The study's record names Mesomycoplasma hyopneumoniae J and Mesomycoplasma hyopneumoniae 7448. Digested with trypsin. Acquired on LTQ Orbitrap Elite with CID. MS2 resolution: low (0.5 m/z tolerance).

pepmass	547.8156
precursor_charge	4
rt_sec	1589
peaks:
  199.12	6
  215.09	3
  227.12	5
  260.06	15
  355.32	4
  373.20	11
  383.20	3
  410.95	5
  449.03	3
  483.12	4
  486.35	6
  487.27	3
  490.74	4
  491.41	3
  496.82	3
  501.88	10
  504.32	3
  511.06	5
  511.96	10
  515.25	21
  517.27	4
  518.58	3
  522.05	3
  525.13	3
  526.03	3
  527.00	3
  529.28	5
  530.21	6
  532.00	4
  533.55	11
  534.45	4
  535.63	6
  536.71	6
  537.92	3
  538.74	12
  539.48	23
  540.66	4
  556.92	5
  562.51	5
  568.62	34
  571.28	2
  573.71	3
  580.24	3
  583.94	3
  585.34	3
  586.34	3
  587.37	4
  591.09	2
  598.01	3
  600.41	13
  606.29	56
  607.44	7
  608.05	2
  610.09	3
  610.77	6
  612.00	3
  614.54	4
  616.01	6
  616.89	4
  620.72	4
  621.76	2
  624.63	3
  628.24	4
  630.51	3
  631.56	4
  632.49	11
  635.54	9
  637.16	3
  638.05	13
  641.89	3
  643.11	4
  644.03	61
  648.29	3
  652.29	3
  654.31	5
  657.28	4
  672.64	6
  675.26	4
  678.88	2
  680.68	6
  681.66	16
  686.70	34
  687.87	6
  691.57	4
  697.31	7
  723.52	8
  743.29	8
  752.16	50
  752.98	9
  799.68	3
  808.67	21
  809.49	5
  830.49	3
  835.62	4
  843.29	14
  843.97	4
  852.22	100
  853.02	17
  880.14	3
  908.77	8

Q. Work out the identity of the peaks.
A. 260.06 y2 or b2; 373.20 b3; 486.35 b4; 501.88 y14+++; 511.96 y9++; 517.27 y4; 539.48 y15+++ or b10-H2O++; 568.62 y16+++; 606.29 y17+++; 644.03 y18+++ or b18+++; 681.66 b19+++; 686.70 y19+++; 752.16 y14++; 808.67 y15++; 852.22 y16++; 908.77 y17++

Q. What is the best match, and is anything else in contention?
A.
1. MKIISIGTNHAGTSFLRTLK (prob. 99%)

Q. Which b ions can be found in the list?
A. b3, b4 and b19.

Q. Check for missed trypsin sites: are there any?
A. It contains 2, located after K2 and R17.

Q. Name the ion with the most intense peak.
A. Peak m/z 852.22 -> y16++: the last 16 residues (SIGTNHAGTSFLRTLK), charge 2+.

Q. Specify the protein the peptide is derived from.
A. NADH oxidase (nox, Q4AAP9, Mesomycoplasma hyopneumoniae), residues 1 to 20.